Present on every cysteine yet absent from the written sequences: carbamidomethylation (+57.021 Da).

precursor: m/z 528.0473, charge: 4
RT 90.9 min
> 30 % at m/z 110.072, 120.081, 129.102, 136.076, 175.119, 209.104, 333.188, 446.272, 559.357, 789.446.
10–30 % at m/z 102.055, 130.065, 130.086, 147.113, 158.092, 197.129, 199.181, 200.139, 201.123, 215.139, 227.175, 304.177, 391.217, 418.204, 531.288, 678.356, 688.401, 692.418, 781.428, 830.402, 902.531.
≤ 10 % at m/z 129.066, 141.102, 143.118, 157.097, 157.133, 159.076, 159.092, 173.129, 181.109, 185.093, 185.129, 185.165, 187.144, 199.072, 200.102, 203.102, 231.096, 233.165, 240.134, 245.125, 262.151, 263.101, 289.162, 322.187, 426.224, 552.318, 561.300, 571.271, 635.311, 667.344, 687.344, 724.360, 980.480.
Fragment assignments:
y1 +R 175.119
y2 +S 262.151
y3 +A 333.188
y4 +I 446.272
y5 +I 559.357
y6 +E 688.401
y7 +T 789.446
y8 +L 902.531
b2 +HA 209.104
b3 +L 322.187
b9^2+ 426.224
b10 +E 980.480
y1-17 158.092
y2-17 245.125
b3-18 304.177
a2 181.109
Imm-E 102.055
Imm-H 110.072
Best hit: HALKGAGTN(+0.98)EKVLTEIIASR
Match probability: 0.99
Modified residues: deamidation on N9
Chemical formula: C91H157N27O30
Calculated mass: 2108.1590 Da
Precursor mass error: +0.5 ppm
Bond coverage: 12 of 19
Protein: Annexin A5 (ANXA5, P08758)
Residues: 98-117
Species: Homo sapiens
Neutral mass: 2108.160 Da
Order not shown by the fragments: H1-A2, K4-N9, K11-V12

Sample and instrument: Taxonomy: Homo sapiens. Sample conditions: material: primary fibroblasts; treatment: interleukin 1-beta; extract: cytoplasmic fraction; method: Q Exactive, data-dependent, label-free. Proteolysis: trypsin. Ions fragmented via HCD.